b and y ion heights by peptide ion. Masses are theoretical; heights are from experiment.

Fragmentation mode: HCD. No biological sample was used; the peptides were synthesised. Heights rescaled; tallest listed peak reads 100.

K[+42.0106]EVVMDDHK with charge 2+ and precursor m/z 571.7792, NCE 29
147.113 14 y1
284.172 43 y2
300.155 80 b2
399.224 61 b3
498.292 14 b4
498.726 2 b8++
514.226 15 y4
629.333 2 b5
645.266 48 y5
744.334 66 y6
843.403 100 y7
859.387 7 b7
972.445 26 y8
996.445 5 b8

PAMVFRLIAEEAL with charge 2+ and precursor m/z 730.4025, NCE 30
132.102 42 y1
169.097 100 b2
203.139 61 y2
300.138 42 b3
399.206 10 b4
408.233 25 b7++
464.775 23 b8++
500.294 40 b9++
564.815 81 b10++
629.337 86 b11++
702.376 13 b6
815.460 21 b7
928.544 80 b8
999.581 57 b9
1061.599 31 y9
1128.623 65 b10
1160.667 32 y10
1257.666 55 b11
1291.708 49 y11
1328.703 14 b12
1362.745 17 y12

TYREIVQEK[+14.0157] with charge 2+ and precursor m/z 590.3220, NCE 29
161.128 100 y1
265.118 5 b2
290.171 30 y2
418.230 18 y3
421.219 16 b3
458.267 6 y7++
517.298 15 y4
539.798 15 y8++
630.382 14 y5
663.346 15 b5
759.425 26 y6
762.414 36 b6
890.473 36 b7
1019.516 82 b8

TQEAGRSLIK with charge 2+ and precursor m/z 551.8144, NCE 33
147.113 42 y1
230.114 49 b2
260.197 12 y2
359.156 11 b3
365.678 4 b7++
422.220 3 b8++
437.261 4 y8++
460.313 3 y4
501.291 11 y9++
643.316 3 b6
673.436 17 y6
730.348 8 b7
744.473 42 y7
843.432 36 b8
873.515 100 y8
956.516 31 b9
1001.574 4 y9

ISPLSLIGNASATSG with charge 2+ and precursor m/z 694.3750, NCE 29
163.071 100 y2
201.123 40 b2
264.119 60 y3
298.176 58 b3
335.156 13 y4
411.260 46 b4
422.188 23 y5
493.225 17 y6
498.292 46 b5
611.376 98 b6
664.290 56 y8
724.460 68 b7
777.374 37 y9
781.482 10 b8
895.525 10 b9
966.562 19 b10
1124.631 11 b12

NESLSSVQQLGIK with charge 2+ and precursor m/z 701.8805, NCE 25
147.113 12 y1
244.093 87 b2
260.197 4 y2
317.218 24 y3
331.125 29 b3
430.302 11 y4
444.209 7 b4
480.280 3 y9++
531.241 4 b5
536.822 2 y10++
558.361 12 y5
580.338 4 y11++
618.273 2 b6
644.859 2 y12++
686.420 34 y6
717.341 2 b7
785.488 18 y7
845.400 2 b8
872.520 42 y8
959.552 100 y9
973.458 2 b9
1072.636 29 y10
1086.543 4 b10
1159.668 57 y11
1256.648 2 b12

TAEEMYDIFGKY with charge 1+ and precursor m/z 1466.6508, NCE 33
173.092 16 b2
302.135 22 b3
310.176 18 y2
367.198 17 y3
431.177 64 b4
514.266 41 y4
562.218 57 b5
627.350 36 y5
725.281 24 b6
742.377 30 y6
840.308 100 b7
905.440 15 y7
953.392 22 b8
1036.481 10 y8
1100.460 8 b9
1165.523 6 y9

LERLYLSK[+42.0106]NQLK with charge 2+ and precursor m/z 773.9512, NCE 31
147.113 100 y1
243.134 14 b2
260.197 34 y2
399.235 20 b3
502.298 24 y4
512.319 5 b4
580.327 16 b9++
644.356 62 b10++
652.888 32 y10++
672.404 7 y5
675.382 37 b5
700.898 8 b11++
759.436 29 y6
788.466 75 b6
872.520 17 y7
875.499 22 b7
1045.604 56 b8
1148.667 7 y9
1159.647 67 b9
1287.706 71 b10
1400.790 50 b11